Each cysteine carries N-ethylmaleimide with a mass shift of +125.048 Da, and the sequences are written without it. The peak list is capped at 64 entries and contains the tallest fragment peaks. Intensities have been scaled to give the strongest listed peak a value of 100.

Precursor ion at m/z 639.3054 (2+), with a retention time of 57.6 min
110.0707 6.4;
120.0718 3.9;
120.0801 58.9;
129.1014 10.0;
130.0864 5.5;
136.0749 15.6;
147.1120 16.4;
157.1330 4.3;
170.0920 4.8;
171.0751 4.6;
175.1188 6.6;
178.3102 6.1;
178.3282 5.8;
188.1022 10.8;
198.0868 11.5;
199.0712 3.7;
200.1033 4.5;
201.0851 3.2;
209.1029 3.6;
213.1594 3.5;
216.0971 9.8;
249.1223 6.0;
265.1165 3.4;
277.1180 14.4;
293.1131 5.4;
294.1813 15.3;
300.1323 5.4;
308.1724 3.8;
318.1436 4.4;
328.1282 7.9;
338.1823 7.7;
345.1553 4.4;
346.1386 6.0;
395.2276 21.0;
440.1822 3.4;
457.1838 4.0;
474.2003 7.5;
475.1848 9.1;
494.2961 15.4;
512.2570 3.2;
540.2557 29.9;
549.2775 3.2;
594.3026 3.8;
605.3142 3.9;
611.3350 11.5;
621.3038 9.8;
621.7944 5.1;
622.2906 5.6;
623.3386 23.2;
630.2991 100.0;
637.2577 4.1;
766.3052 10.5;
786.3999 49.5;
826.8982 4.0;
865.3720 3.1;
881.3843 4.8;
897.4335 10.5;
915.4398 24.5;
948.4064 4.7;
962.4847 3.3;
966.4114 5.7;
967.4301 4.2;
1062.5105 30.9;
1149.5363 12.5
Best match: QSFEYEVTFK - very high, 99%
Mods: none | Formula: C60H84N12O19 | Calculated mass: 1276.5976 Da | Share of listed intensity explained: 74% | Cleavages seen: 9 of 9 | Neutral mass: 1276.596 Da | Stretches of unproven order: none
Fragment annotation: y1+ at 147.1120, y2+ at 294.1813, y3+ at 395.2276, y4+ at 494.2961, y5+ at 623.3386, y6+ at 786.3999, y7+ at 915.4398, y8+ at 1062.5105, y9+ at 1149.5363, b2+ at 216.0971, y1-H2O+ at 129.1014, y1-NH3+ at 130.0864, y7-H2O+ at 897.4335, b2-H2O+ at 198.0868, b2-NH3+ at 199.0712, b3-H2O+ at 345.1553, b3-NH3+ at 346.1386, b4-H2O+ at 474.2003, b4-NH3+ at 475.1848, b5-H2O+ at 637.2577, b6-H2O+ at 766.3052, b7-H2O+ at 865.3720, b8-H2O+ at 966.4114, a2+ at 188.1022, precursor-H2O++ at 630.2991, int(TF) at 249.1223, int(EY-CO) at 265.1165, int(FE) at 277.1180, int(EY) at 293.1131, int(FEY) at 440.1822, immonium F at 120.0801, immonium Y at 136.0749

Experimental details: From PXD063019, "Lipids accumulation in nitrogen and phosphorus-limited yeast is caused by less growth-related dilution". Organisms in this study: Yarrowia lipolytica and Rhodotorula toruloides. Sample details: strain: IFO0880; material: cells; method: label-free data-dependent acquisition, Orbitrap Fusion Lumos. Protein digestion was performed with trypsin. The peptide ions were fragmented by HCD.